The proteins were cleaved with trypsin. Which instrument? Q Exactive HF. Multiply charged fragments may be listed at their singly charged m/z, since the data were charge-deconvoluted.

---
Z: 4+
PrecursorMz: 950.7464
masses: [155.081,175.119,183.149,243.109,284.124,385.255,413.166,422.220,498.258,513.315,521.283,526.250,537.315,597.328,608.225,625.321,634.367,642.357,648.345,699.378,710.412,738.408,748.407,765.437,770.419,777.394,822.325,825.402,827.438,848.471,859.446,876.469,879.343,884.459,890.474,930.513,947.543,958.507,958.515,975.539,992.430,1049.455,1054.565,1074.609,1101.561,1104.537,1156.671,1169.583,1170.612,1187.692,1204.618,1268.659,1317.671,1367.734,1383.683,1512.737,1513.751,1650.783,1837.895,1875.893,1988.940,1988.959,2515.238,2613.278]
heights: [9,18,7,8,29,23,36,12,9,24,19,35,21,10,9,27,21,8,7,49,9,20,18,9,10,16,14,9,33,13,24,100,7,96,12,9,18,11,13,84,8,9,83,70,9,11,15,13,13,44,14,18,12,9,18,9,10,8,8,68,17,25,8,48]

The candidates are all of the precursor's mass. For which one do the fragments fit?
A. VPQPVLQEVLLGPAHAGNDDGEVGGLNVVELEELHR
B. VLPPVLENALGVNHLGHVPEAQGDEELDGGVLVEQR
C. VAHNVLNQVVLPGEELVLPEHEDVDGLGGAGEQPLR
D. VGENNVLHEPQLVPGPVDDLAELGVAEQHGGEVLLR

Result: C, VAHNVLNQVVLPGEELVLPEHEDVDGLGGAGEQPLR.

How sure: 99%
Identified fragments: 175.119 -> y(1), 385.255 -> y(3), 513.315 -> y(4), 642.357 -> y(5), 699.378 -> y(6), 770.419 -> y(7), 827.438 -> y(8), 884.459 -> y(9), 1054.565 -> y(11), 1169.583 -> y(12), 1268.659 -> y(13), 1383.683 -> y(14), 1512.737 -> y(15), 825.402 -> y(16)(2+), 1875.893 -> y(18), 1988.959 -> y(19), 777.394 -> y(22)(3+), 2613.278 -> y(25), 422.220 -> b(4), 521.283 -> b(5), 634.367 -> b(6), 748.407 -> b(7), 876.469 -> b(8), 975.539 -> b(9), 1074.609 -> b(10), 1187.692 -> b(11), 859.446 -> b(8)-17, 958.507 -> b(9)-17, 848.471 -> a(8), 947.543 -> a(9), 155.081 -> int PG, 243.109 -> int NQ, 284.124 -> int PGE, 413.166 -> int PGEE, 526.250 -> int PGEEL, 625.321 -> int PGEELV, 1513.751 -> y(15) 13C